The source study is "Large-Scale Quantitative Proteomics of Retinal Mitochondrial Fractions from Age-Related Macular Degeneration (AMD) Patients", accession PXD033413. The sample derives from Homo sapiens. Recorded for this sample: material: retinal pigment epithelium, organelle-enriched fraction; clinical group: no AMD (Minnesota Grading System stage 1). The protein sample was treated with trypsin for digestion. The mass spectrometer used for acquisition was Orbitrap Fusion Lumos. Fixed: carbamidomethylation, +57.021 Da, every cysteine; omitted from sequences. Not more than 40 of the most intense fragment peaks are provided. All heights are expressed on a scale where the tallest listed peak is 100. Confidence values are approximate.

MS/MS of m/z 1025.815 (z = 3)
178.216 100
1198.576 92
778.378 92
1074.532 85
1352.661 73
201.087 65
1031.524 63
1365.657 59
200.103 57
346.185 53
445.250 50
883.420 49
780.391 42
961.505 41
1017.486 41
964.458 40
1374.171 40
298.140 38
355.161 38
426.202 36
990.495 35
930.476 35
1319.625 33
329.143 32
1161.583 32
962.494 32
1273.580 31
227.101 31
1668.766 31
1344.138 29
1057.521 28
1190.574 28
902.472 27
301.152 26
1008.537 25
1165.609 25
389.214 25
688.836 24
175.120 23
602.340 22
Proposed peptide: GAAEPEAQLSNHLAEEGPAEGSGEAAR(cit)VNGR (tentative, 40%)
Identified fragments:
ion	m/z
y1	175.120
b3	200.103
internal AEP	298.140
a4	301.152
b4	329.143
y3	346.185
internal EGPA	355.161
b5	426.202
y4	445.250
y5	602.340
y9	930.476
y11-NH3	1057.521
y11	1074.532
b28(2+)	1365.657
y27(2+)	1374.171
y17-H2O	1668.766